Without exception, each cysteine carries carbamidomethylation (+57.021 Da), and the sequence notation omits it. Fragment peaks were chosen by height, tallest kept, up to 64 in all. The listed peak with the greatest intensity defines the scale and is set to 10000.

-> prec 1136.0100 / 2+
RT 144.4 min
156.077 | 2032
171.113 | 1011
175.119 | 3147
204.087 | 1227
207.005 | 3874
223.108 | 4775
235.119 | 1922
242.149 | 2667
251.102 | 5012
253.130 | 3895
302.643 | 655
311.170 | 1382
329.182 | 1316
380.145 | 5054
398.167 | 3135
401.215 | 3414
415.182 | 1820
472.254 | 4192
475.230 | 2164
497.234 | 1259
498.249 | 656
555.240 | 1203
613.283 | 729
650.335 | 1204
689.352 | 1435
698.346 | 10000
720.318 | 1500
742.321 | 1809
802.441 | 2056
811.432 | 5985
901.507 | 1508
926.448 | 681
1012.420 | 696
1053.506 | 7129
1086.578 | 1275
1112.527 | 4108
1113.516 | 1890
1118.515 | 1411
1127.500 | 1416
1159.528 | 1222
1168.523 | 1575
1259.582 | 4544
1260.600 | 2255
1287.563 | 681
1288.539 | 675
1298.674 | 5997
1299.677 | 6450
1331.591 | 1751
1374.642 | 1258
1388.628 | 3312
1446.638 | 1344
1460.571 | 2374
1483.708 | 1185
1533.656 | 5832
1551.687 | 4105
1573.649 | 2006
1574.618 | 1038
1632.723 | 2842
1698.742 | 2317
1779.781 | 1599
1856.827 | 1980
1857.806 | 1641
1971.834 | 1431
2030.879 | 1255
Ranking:
* [Acetyl]-KEDGTFYEFGEDIPEAPER: near certain, 99%
Modified residues: acetylation on the N-terminus; Molecular formula: C101H143N23O37; Calculated mass: 2270.0015 Da; Explained intensity: 42%; Cleavages seen: 14 of 18; From protein: Asparagine--tRNA ligase, cytoplasmic (NARS1, O43776); Organism: Homo sapiens; Observed mass: 2270.005 Da; Order not shown by the fragments: G4-T5, G10-E11, P14-E15, P17-E18
Peak assignments:
171.113 b1
175.119 y1
401.215 y3
415.182 b3
472.254 y4
555.240 b5-18
698.346 y6
720.318 b6
811.432 y7
926.448 y8
1012.420 b8
1112.527 y10
1127.500 p-17(2+)
1259.582 y11
1388.628 y12
1460.571 b12
1533.656 y13-18
1551.687 y13
1573.649 b13
1698.742 y14
1856.827 y16
1971.834 y17

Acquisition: The sample analysed here came from Homo sapiens. Recorded for this sample: strain: OVISE; material: cultured cells; genotype: ARID1A mutant with tet-inducible wild-type ARID1A; treatment: doxycycline (ARID1A induction); dose: 1 µg/ml; time: 96 h; medium: RPMI 1640 with 10% fetal calf serum. Digestion of the proteins employed trypsin. Fragmentation used: HCD.